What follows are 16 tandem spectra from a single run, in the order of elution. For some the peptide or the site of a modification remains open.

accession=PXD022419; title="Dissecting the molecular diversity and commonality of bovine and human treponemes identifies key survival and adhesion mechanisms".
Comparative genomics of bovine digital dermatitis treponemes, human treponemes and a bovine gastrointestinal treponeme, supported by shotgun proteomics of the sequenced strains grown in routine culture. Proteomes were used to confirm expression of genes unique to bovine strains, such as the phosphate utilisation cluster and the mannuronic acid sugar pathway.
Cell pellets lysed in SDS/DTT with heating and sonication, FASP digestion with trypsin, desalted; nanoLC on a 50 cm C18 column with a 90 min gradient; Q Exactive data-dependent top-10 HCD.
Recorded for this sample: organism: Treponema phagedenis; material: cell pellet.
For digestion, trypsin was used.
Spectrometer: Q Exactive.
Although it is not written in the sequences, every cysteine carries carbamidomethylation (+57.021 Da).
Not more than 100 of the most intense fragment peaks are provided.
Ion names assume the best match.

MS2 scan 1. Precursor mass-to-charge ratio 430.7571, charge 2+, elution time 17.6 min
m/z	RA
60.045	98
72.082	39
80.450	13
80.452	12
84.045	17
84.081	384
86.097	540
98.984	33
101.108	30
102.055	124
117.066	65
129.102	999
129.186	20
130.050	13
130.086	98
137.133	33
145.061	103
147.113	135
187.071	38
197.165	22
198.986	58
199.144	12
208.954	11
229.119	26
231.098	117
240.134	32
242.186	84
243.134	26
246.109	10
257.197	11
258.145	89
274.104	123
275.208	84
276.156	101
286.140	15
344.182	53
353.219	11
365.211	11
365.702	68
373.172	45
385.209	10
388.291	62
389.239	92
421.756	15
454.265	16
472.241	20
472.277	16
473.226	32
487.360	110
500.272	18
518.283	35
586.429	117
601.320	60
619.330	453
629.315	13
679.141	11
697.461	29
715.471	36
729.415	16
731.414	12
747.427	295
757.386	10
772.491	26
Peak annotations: 129.102 y1-18; 86.097 imm. L/I; 619.330 y5; 84.081 imm. K-17; 747.427 y6; 147.113 y1; 102.055 imm. E; 231.098 internal TE; 276.156 y2; 130.086 y1-17; 389.239 y3; 258.145 y2-18; 242.186 b2; 365.702 y6-17^2; 601.320 y5-18; 344.182 internal TEL; 518.283 y4; 473.226 internal TELE; 101.108 imm. K; 243.134 internal EL; 500.272 y4-18; 84.045 imm. E-18; 729.415 y6-18; 454.265 b4-18; 472.277 b4; 421.756 prec-18^2; 365.211 y6-18^2
Peptide call: LKTELEK (confidence 98%)
Molecular formula: C38H69N9O13
Calculated monoisotopic mass: 859.5015 Da
Cleavages seen: 6 of 6
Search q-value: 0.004
Likely interfering peptide: SGEVVLKK, 2+, precursor 430.27. Ions: 145.061 b2; 274.104 b3; 275.208 y2; 373.172 b4; 388.291 y3; 472.241 b5; 487.360 y4; 586.429 y5; 715.471 y6; 772.491 y7

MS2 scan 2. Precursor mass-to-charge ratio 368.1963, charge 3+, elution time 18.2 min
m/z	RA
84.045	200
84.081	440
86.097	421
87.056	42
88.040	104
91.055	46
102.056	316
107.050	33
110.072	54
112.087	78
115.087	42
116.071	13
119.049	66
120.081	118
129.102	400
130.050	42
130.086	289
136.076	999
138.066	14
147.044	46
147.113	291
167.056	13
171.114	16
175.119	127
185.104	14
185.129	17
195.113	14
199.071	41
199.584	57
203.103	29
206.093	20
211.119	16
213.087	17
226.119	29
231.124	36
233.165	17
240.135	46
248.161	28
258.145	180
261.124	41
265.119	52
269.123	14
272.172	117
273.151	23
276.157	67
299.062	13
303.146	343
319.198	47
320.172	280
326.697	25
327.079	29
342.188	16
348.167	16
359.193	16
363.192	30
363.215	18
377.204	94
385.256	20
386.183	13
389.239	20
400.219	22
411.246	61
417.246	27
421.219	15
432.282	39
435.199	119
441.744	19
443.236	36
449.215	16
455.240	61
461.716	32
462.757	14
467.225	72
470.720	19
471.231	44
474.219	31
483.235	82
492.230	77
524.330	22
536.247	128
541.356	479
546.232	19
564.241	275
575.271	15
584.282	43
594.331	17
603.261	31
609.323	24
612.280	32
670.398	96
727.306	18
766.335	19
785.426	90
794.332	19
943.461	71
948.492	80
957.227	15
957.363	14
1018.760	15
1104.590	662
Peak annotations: nothing assigned
Peptide call: none found
Part of the spectrum fits: YRYEDTEK, 3+, precursor 368.51. Ions: 147.113 y1; 276.157 y2; 320.172 b2; 377.204 y3; 483.235 b3; 492.230 y4; 612.280 b4; 727.306 b5

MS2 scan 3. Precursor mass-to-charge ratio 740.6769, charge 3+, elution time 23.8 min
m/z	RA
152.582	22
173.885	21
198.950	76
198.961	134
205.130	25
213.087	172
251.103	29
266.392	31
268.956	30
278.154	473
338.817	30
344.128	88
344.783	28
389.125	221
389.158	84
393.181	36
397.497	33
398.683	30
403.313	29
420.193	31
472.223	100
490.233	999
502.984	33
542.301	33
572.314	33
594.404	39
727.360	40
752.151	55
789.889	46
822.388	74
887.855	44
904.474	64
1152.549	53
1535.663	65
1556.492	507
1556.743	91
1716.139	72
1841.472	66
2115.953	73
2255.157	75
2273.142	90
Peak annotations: nothing assigned
Peptide call: unidentified

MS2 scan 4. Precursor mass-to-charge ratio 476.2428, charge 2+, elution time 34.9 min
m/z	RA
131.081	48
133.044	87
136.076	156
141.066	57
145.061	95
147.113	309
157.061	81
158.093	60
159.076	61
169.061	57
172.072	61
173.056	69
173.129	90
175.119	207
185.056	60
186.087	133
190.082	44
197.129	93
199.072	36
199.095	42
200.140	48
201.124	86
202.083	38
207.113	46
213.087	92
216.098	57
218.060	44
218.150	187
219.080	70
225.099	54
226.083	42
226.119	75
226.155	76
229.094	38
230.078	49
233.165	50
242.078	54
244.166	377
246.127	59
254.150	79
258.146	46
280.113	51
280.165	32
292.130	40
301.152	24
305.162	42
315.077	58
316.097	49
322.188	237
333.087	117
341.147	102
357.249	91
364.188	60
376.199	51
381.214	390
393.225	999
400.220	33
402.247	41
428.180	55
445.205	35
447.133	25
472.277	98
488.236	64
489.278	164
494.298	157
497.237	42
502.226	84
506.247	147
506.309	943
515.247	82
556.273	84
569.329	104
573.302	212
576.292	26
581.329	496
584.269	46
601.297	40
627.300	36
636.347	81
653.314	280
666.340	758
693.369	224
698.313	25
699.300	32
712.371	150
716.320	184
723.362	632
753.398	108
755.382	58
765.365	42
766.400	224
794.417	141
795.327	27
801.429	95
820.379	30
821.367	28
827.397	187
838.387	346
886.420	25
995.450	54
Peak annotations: 147.113 y1; 653.314 y5; 766.400 y6; 506.247 y4; 186.087 b2; 488.236 y4-18; 158.093 a2; 169.061 b2-17; 258.146 y2-18
Peptide call: ANLFETEK (confidence 70%)

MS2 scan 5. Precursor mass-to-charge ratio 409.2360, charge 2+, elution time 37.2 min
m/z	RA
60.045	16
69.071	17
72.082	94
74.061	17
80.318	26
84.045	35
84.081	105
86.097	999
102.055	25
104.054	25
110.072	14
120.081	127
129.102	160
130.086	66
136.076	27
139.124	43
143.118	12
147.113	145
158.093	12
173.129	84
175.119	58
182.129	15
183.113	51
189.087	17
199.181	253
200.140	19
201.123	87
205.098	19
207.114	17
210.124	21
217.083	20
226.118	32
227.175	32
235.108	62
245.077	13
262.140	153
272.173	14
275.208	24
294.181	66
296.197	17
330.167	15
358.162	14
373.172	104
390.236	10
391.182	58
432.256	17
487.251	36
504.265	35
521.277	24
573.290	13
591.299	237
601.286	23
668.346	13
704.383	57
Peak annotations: 86.097 imm. L/I; 199.181 a2; 591.299 y5; 129.102 y1-18; 262.140 y2; 147.113 y1; 84.081 imm. K-17; 373.172 y3-18; 201.123 internal LS; 173.129 internal LS-28; 130.086 y1-17; 391.182 y3; 704.383 y6; 183.113 internal LS-18; 504.265 y4; 84.045 imm. E-18; 227.175 b2; 102.055 imm. E; 217.083 internal ED-28; 296.197 b3-18; 60.045 imm. S; 330.167 internal SLE; 358.162 internal LED; 573.290 y5-18; 245.077 internal ED
Peptide call: LLSLEDK (confidence 98%)
Molecular formula: C36H64N8O13
Calculated monoisotopic mass: 816.4593 Da
Cleavages seen: 6 of 6
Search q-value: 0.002

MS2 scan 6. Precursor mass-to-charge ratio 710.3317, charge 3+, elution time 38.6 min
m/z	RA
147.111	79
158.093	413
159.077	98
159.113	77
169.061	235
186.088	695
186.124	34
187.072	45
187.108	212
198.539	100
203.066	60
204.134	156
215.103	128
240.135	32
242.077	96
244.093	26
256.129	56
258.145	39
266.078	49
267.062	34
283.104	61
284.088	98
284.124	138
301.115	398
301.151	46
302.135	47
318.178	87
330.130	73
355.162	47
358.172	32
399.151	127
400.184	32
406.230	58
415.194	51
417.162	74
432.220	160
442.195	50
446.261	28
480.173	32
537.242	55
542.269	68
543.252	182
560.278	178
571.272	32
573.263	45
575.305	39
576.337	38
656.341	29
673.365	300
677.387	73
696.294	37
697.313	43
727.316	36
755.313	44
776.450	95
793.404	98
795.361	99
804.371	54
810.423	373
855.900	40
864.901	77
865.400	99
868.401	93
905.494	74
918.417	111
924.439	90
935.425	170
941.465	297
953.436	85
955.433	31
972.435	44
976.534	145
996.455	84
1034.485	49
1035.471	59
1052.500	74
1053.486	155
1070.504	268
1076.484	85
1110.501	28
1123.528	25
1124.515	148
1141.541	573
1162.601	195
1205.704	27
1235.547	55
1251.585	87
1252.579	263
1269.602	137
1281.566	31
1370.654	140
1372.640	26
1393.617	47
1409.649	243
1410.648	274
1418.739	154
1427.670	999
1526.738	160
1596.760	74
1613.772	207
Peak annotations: 1427.670 y13; 186.088 b2; 1141.541 y10; 158.093 a2; 301.115 b3; 810.423 y7; 673.365 y6; 941.465 y8; 1410.648 y13-17; 1070.504 y9; 1252.579 y11-17; 1409.649 y13-18; 169.061 b2-17; 187.108 y2-17; 1613.772 y15; 543.252 y5-17; 560.278 y5; 432.220 y4; 1526.738 y14; 204.134 y2; 1053.486 y9-17; 1124.515 y10-17; 1370.654 y12; 284.124 internal VDS-18; 1269.602 y11; 215.103 internal DV; 865.400 y16^2 M+1; 284.088 b3-17; 793.404 y7-17; 159.077 internal GT; 924.439 y8-17; 318.178 y3; 1251.585 y11-18; 147.111 y1; 864.901 y16^2; 1596.760 y15-17; 1052.500 y9-18; 417.162 internal DVDS; 330.130 internal DVD; 283.104 b3-18; 203.066 internal DS; 415.194 y4-17; 302.135 internal VDS; 301.151 y3-17; 187.072 internal AD; 855.900 y16-18^2; 258.145 internal VGT; 186.124 y2-18; 358.172 internal GTQA; 240.135 internal VGT-18; 400.184 b4; 571.272 y10^2; 656.341 y6-17; 1123.528 y10-18
Peptide call: NADVDSVGTQAEMHLQNNGK with an M+1 precursor (confidence 90%)
Molecular formula: C85H138N28O34S
Calculated monoisotopic mass: 2126.9651 Da
Cleavages seen: 18 of 19
Likely interfering peptide: GSDEVAHVASVSANNDEEIGK, 3+, precursor 710.00. Ions: 446.261 y4; 575.305 y5; 696.294 b7; 795.361 b8; 804.371 y7; 918.417 y8; 953.436 b10; 1076.484 y10

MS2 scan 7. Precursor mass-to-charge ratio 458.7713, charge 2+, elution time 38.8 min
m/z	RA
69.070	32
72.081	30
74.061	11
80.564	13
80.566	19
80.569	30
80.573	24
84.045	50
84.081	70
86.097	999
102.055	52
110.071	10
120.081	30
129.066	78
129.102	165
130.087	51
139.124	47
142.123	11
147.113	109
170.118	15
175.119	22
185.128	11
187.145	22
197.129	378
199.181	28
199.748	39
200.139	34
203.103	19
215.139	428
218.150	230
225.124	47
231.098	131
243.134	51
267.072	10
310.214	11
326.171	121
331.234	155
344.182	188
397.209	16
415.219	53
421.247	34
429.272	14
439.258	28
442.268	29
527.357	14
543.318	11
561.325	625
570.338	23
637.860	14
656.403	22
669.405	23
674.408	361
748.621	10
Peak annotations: 86.097 imm. L/I; 561.325 y5; 215.139 a2; 674.408 y6; 218.150 y2; 344.182 internal ITE; 129.102 y1-18; 331.234 y3; 231.098 internal TE; 326.171 internal ITE-18; 147.113 y1; 84.081 imm. K-17; 415.219 internal TEIA; 102.055 a1; 130.087 y1-17; 243.134 b2; 84.045 imm. E-18; 225.124 b2-18; 200.139 y2-18; 442.268 y4-18; 439.258 b4-18; 656.403 y6-18; 203.103 internal TE-28; 74.061 imm. T; 185.128 internal IA; 543.318 y5-18
Peptide call: EIITEIAK (confidence 90%)
Molecular formula: C41H73N9O14
Calculated monoisotopic mass: 915.5277 Da
Cleavages seen: 5 of 7
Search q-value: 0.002

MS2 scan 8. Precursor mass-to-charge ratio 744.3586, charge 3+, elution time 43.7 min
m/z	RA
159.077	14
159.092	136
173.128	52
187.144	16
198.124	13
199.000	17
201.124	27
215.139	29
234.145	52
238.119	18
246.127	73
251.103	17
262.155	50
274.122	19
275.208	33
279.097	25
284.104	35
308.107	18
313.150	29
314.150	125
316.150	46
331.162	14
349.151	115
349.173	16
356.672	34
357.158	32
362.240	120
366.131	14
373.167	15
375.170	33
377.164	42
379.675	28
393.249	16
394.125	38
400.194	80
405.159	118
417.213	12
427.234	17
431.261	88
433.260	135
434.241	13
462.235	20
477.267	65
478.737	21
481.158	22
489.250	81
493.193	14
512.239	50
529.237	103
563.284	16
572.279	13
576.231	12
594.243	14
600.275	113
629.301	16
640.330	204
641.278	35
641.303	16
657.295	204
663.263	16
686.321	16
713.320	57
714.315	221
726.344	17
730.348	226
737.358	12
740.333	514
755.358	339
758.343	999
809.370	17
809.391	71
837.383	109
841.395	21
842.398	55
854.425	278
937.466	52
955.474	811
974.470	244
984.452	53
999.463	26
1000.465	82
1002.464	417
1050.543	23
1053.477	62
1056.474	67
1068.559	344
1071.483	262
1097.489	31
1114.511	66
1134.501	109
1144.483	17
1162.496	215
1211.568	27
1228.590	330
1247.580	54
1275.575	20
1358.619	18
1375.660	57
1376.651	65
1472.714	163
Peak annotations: nothing assigned
Peptide call: no reliable match
Part of the spectrum fits: RQDEAGTPFCITVDYDSKK, 3+, precursor 744.02. Ions: 275.208 y2; 362.240 y3; 400.194 b3; 477.267 y4; 529.237 b4; 600.275 b5; 640.330 y5; 657.295 b6; 755.358 y6; 758.343 b7; 854.425 y7; 955.474 y8; 1002.464 b9; 1068.559 y9; 1162.496 b10; 1228.590 y10; 1275.575 b11; 1375.660 y11; 1472.714 y12

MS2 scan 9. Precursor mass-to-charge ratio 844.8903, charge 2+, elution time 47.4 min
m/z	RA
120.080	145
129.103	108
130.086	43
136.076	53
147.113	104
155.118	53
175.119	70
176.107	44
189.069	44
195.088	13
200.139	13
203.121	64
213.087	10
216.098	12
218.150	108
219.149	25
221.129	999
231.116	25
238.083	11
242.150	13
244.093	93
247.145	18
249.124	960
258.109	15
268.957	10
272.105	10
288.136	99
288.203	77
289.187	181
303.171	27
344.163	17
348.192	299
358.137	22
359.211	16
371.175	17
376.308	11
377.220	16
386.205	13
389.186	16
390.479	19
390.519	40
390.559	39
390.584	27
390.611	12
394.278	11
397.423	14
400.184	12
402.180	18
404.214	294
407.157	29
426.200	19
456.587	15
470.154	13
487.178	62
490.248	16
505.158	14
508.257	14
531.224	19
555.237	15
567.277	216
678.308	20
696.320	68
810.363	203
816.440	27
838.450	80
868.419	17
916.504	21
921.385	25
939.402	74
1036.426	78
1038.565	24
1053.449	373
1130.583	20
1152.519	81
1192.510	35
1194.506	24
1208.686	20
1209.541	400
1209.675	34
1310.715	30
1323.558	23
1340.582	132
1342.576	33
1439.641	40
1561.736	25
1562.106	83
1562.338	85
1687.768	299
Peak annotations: nothing assigned
Peptide call: unidentified
Part of the spectrum fits: TFVMGVNENEYDAAK, 2+, precursor 844.39. Ions: 147.113 y1; 218.150 y2; 249.124 b2; 289.187 y3; 348.192 b3; 404.214 y4; 567.277 y5; 696.320 y6; 810.363 y7; 939.402 y8; 1053.449 y9; 1152.519 y10; 1209.541 y11; 1340.582 y12; 1439.641 y13

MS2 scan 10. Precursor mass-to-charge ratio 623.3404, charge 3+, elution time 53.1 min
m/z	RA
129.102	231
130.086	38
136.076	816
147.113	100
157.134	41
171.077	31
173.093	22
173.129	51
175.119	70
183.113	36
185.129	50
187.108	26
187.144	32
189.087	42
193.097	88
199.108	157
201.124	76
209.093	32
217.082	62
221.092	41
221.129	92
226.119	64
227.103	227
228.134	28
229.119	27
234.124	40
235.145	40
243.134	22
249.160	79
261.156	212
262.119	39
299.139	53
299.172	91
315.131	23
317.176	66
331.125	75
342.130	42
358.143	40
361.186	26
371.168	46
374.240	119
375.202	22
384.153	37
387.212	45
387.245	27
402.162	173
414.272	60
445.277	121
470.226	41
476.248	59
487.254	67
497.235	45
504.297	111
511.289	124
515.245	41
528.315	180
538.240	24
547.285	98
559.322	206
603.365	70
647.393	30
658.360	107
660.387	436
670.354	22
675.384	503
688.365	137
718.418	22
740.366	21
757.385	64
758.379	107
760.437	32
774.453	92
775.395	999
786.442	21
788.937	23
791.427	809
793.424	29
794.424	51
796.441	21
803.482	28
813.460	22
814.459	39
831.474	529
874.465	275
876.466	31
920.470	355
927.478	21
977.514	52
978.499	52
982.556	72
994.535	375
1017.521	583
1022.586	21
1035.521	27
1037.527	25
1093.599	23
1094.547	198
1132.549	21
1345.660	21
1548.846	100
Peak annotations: nothing assigned
Peptide call: unassigned

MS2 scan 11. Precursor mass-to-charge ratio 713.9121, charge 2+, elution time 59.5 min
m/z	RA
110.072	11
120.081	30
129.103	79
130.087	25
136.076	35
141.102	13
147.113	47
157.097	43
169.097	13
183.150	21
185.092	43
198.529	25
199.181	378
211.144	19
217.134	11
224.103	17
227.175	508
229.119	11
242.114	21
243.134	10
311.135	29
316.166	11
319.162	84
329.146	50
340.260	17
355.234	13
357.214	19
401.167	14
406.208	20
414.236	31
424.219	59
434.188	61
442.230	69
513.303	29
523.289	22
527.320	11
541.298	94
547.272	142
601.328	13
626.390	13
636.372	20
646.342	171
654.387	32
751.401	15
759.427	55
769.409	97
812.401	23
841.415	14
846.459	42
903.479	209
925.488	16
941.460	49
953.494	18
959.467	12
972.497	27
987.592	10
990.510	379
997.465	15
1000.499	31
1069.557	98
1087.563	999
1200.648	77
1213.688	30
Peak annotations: 1087.563 y11; 227.175 b2; 990.510 y10; 199.181 a2; 903.479 y9; 646.342 y6; 547.272 y5; 1069.557 y11-18; 541.298 internal PSGSIV; 319.162 y3; 129.103 y1-18; 1200.648 y12; 442.230 internal PSGSI; 434.188 y4; 759.427 y7; 329.146 internal PSGS; 147.113 y1; 185.092 internal PS; 157.097 internal PS-28; 846.459 y8; 972.497 y10-18; 130.087 y1-17; 183.150 internal LP-28; 242.114 internal PSG; 211.144 internal LP; 357.214 internal GSIV; 224.103 internal PSG-18; 340.260 b3; 401.167 internal LDGD; 229.119 internal LD
Peptide call: ILLPSGSIVLDGDK (confidence 99%)
Molecular formula: C64H111N15O21
Calculated monoisotopic mass: 1425.8079 Da
Cleavages seen: 11 of 13
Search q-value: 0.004

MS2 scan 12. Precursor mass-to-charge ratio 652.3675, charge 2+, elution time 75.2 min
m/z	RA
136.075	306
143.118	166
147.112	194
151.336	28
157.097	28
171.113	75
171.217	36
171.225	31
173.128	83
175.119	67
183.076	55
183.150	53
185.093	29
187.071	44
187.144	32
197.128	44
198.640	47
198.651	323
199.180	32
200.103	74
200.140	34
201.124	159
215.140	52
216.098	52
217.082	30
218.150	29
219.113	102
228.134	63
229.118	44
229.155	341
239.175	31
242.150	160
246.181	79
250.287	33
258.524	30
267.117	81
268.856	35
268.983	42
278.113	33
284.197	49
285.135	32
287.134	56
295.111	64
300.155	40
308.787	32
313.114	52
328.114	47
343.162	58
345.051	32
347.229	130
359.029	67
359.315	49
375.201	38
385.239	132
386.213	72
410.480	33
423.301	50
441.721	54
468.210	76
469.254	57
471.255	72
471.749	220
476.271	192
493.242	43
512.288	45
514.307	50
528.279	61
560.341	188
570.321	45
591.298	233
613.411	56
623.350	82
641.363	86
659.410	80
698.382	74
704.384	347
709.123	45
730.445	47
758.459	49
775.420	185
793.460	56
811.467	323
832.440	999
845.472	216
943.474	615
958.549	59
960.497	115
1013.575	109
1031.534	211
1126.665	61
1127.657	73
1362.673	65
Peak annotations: nothing assigned
Peptide call: no confident match
Part of the spectrum fits: IGIASQALGLAQGALDETVK, 3+, precursor 652.37. Ions: 147.112 y1; 171.113 b2; 246.181 y2; 284.197 b3; 347.229 y3; 476.271 y4; 570.321 b6; 591.298 y5; 641.363 b7; 704.384 y6; 775.420 y7; 811.467 b9; 832.440 y8; 960.497 y9; 1031.534 y10

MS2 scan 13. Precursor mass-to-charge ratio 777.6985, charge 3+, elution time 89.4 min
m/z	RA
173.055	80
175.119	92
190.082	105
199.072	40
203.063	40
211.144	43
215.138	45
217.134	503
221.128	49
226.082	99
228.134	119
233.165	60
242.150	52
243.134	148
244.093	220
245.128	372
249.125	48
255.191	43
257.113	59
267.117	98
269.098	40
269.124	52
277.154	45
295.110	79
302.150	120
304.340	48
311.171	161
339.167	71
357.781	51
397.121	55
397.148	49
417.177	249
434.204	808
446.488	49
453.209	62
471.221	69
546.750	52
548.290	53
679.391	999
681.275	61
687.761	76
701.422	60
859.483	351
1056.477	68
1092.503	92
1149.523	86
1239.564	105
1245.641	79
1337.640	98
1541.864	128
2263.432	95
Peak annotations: nothing assigned
Peptide call: not identified

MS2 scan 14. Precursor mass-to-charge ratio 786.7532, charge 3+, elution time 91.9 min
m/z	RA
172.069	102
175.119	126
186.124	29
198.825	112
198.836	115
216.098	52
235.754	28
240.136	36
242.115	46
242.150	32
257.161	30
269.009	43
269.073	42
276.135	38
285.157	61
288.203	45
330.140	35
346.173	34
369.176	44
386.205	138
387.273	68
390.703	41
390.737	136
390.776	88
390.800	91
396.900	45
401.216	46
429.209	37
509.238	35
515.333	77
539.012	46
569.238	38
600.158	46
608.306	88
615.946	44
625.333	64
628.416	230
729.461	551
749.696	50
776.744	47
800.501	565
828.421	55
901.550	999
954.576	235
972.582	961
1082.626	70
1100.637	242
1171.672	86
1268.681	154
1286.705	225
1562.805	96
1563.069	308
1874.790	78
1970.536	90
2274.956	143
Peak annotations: nothing assigned
Peptide call: no confident match

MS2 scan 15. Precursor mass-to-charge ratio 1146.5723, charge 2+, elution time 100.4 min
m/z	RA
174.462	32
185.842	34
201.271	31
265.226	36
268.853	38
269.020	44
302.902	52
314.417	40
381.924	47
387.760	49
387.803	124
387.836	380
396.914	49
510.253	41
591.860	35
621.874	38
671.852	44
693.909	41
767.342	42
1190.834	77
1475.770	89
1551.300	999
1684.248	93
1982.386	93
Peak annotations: nothing assigned
Peptide call: not identified

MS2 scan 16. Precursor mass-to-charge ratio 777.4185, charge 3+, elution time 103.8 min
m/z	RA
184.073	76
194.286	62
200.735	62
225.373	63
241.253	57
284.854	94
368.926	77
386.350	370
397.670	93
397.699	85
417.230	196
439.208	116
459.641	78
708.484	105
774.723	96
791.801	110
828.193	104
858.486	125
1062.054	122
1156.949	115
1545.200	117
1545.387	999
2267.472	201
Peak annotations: nothing assigned
Peptide call: no peptide assigned